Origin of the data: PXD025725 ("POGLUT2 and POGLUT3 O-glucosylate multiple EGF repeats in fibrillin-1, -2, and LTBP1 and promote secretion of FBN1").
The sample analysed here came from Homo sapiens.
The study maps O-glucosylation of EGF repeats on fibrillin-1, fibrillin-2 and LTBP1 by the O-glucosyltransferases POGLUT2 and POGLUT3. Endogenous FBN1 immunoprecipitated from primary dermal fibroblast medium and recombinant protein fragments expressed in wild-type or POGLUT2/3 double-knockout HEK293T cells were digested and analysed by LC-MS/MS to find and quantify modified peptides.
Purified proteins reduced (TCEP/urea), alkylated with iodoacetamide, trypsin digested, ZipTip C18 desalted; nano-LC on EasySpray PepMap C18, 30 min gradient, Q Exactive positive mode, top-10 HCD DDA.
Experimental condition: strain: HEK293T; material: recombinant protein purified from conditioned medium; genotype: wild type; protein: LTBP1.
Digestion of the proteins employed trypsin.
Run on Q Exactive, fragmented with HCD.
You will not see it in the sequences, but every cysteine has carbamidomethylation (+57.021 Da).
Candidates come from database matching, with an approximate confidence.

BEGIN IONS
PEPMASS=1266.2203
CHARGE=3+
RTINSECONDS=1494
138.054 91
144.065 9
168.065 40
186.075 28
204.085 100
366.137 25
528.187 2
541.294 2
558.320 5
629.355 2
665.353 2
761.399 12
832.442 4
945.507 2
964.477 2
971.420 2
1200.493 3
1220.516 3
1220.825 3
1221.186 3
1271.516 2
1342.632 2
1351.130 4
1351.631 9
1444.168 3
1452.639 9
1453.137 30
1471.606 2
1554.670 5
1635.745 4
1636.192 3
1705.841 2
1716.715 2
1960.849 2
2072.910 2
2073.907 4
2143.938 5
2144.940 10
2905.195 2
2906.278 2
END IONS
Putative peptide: unidentified
Observed mass: 3795.639 Da